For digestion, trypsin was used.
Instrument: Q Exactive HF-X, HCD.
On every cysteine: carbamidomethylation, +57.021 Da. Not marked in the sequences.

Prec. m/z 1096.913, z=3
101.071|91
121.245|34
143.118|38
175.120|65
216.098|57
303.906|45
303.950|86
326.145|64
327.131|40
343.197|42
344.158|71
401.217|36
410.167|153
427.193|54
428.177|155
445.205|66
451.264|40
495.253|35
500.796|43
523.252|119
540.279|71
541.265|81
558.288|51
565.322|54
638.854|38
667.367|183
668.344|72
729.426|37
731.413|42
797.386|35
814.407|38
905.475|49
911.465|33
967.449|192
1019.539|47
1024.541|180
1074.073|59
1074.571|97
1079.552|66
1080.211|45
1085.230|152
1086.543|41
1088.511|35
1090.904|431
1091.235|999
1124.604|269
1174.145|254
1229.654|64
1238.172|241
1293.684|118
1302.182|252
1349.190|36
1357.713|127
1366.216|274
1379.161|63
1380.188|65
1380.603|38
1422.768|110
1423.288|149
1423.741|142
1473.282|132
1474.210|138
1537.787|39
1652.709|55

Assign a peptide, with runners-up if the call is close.
QSQTLQQQVTVNTEELKGFEVQVTELRR
How sure: 0.99

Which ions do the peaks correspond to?
| m/z | ion |
|---|---|
| 101.071 | a1 |
| 175.120 | y1 |
| 216.098 | b2 |
| 326.145 | b3-H2O |
| 327.131 | b3-NH3 |
| 343.197 | int(QTL) |
| 344.158 | b3 |
| 427.193 | b4-H2O |
| 428.177 | b4-NH3 |
| 445.205 | b4 |
| 451.264 | y7++ |
| 500.796 | y8++ |
| 540.279 | b5-H2O |
| 541.265 | b5-NH3 |
| 558.288 | b5 |
| 565.322 | y9++ |
| 638.854 | y10++ |
| 667.367 | y11++ |
| 668.344 | b6-H2O |
| 731.413 | y12++ |
| 797.386 | b7-NH3 |
| 814.407 | b7 |
| 1024.541 | y17++ |
| 1074.073 | y18++ |
| 1074.571 | y18++ isotope |
| 1090.904 | p-H2O+++ |
| 1091.235 | p-NH3+++ |
| 1124.604 | y19++ |
| 1174.145 | y20++ |
| 1229.654 | y21-NH3++ |
| 1238.172 | y21++ |
| 1293.684 | y22-NH3++ |
| 1302.182 | y22++ |
| 1357.713 | y23-NH3++ |
| 1366.216 | y23++ |
| 1422.768 | y24++ |
| 1473.282 | y25++ |

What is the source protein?
Keratin, type I cytoskeletal 20 (Krt20, Q9D312), residues 271 to 298.